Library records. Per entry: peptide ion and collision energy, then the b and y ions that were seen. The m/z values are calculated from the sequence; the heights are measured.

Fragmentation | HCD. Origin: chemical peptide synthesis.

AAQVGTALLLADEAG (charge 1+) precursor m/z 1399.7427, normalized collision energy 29
-----
[271.140] 15 <b3>
[370.208] 9 <b4>
[427.230] 7 <b5>
[528.278] 9 <b6>
[599.315] 37 <b7>
[712.399] 94 <b8>
[801.435] 8 <y8>
[825.483] 100 <b9>
[938.567] 55 <b10>
[1009.604] 15 <b11>
[1253.674] 8 <b13>
-----

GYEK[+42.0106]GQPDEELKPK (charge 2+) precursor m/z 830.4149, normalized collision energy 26
-----
[147.113] 1 <y1>
[221.092] 9 <b2>
[244.166] 42 <y2>
[350.135] 8 <b3>
[372.261] 15 <y3>
[485.345] 6 <y4>
[520.240] 21 <b4>
[577.262] 9 <b5>
[655.851] 30 <y11(2+)>
[705.320] 24 <b6>
[720.372] 22 <y12(2+)>
[743.430] 9 <y6>
[801.904] 3 <y13(2+)>
[858.457] 2 <y7>
[917.400] 2 <b8>
[955.509] 100 <y8>
[1083.568] 11 <y9>
[1140.589] 56 <y10>
[1175.485] 3 <b10>
[1288.569] 9 <b11>
[1310.695] 10 <y11>
[1416.664] 8 <b12>
[1439.738] 2 <y12>
-----

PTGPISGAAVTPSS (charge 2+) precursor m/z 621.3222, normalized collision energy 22
-----
[193.082] 2 <y2>
[199.108] 3 <b2>
[290.135] 100 <y3>
[391.182] 40 <y4>
[466.266] 7 <b5>
[553.298] 2 <b6>
[561.288] 4 <y6>
[681.357] 6 <b8>
[752.394] 7 <b9>
[776.378] 2 <y9>
[851.462] 30 <b10>
[952.510] 52 <b11>
-----

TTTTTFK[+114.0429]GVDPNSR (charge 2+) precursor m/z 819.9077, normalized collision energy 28
-----
[203.103] 8 <b2>
[262.151] 2 <y2>
[304.150] 2 <b3>
[376.194] 2 <y3>
[405.198] 3 <b4>
[473.247] 100 <y4>
[493.754] 3 <y8(2+)>
[506.246] 3 <b5>
[567.289] 7 <y9(2+)>
[588.274] 33 <y5>
[617.812] 8 <y10(2+)>
[653.314] 3 <b6>
[668.336] 11 <y11(2+)>
[687.342] 10 <y6>
[718.860] 23 <y12(2+)>
[744.363] 91 <y7>
[769.384] 4 <y13(2+)>
[895.452] 20 <b7>
[952.473] 3 <b8>
[986.501] 46 <y8>
[1051.542] 10 <b9>
[1133.570] 35 <y9>
[1166.569] 16 <b10>
[1234.617] 26 <y10>
[1335.665] 10 <y11>
[1436.713] 7 <y12>
-----

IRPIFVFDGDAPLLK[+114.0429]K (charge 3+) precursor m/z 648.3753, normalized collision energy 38
-----
[147.113] 16 <y1>
[270.192] 19 <b2>
[314.202] 4 <b5(2+)>
[356.739] 21 <y5(2+)>
[363.737] 6 <b6(2+)>
[389.251] 52 <y2>
[480.329] 23 <b4>
[502.335] 43 <y3>
[615.419] 21 <y4>
[627.398] 87 <b5>
[712.472] 80 <y5>
[726.466] 100 <b6>
[783.509] 10 <y6>
[873.535] 19 <b7>
[955.557] 8 <y8>
[988.561] 23 <b8>
[1070.584] 9 <y9>
[1160.610] 58 <b10>
[1231.647] 13 <b11>
-----

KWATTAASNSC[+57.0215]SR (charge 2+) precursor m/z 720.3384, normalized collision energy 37
-----
[175.119] 10 <y1>
[315.182] 11 <b2>
[386.219] 11 <b3>
[509.214] 5 <y4>
[623.257] 4 <y5>
[710.289] 18 <y6>
[781.326] 32 <y7>
[852.363] 36 <y8>
[953.411] 48 <y9>
[1054.458] 57 <y10>
[1125.495] 100 <y11>
[1311.575] 42 <y12>
-----

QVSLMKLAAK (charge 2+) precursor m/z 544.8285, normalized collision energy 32
-----
[147.113] 38 <y1>
[218.150] 21 <y2>
[228.134] 22 <b2>
[289.187] 16 <y3>
[315.166] 4 <b3>
[331.207] 3 <y6(2+)>
[387.749] 7 <y7(2+)>
[402.271] 18 <y4>
[428.250] 1 <b4>
[431.265] 22 <y8(2+)>
[471.776] 4 <b9(2+)>
[480.799] 6 <y9(2+)>
[530.366] 25 <y5>
[559.291] 2 <b5>
[661.407] 38 <y6>
[774.491] 15 <y7>
[861.523] 100 <y8>
[871.507] 3 <b8>
[942.544] 5 <b9>
[960.591] 8 <y9>
-----

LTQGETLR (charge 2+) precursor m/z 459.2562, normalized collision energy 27
-----
[175.119] 10 <y1>
[215.139] 34 <b2>
[288.203] 7 <y2>
[352.190] 17 <y6(2+)>
[389.251] 14 <y3>
[400.219] 1 <b4>
[402.714] 21 <y7(2+)>
[518.293] 8 <y4>
[575.315] 91 <y5>
[703.373] 100 <y6>
[804.421] 31 <y7>
-----

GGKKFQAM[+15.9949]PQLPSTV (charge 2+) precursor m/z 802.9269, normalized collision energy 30
-----
[219.134] 21 <y2>
[306.166] 7 <y3>
[371.240] 3 <b4>
[403.219] 100 <y4>
[516.303] 16 <y5>
[518.309] 6 <b5>
[545.279] 12 <b10(2+)>
[601.821] 18 <b11(2+)>
[646.367] 9 <b6>
[650.348] 5 <b12(2+)>
[693.864] 5 <b13(2+)>
[717.404] 10 <b7>
[741.414] 27 <y7>
[744.387] 7 <b14(2+)>
[864.440] 40 <b8>
[1089.551] 8 <b10>
[1202.635] 56 <b11>
-----

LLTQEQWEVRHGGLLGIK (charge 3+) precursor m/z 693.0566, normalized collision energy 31
-----
[147.113] 11 <y1>
[227.175] 30 <b2>
[260.197] 3 <y2>
[317.218] 9 <y3>
[328.223] 5 <b3>
[430.302] 5 <y4>
[475.798] 3 <y9(2+)>
[525.333] 9 <y10(2+)>
[589.854] 5 <y11(2+)>
[657.429] 5 <y7>
[682.893] 12 <y12(2+)>
[746.923] 19 <y13(2+)>
[767.892] 4 <b13(2+)>
[794.488] 5 <y8>
[811.444] 44 <y14(2+)>
[875.473] 25 <y15(2+)>
[899.462] 4 <b7>
[909.487] 1 <b16(2+)>
[925.997] 100 <y16(2+)>
[950.589] 2 <y9>
[982.539] 14 <y17(2+)>
[1049.658] 2 <y10>
[1178.700] 2 <y11>
[1364.780] 1 <y12>
-----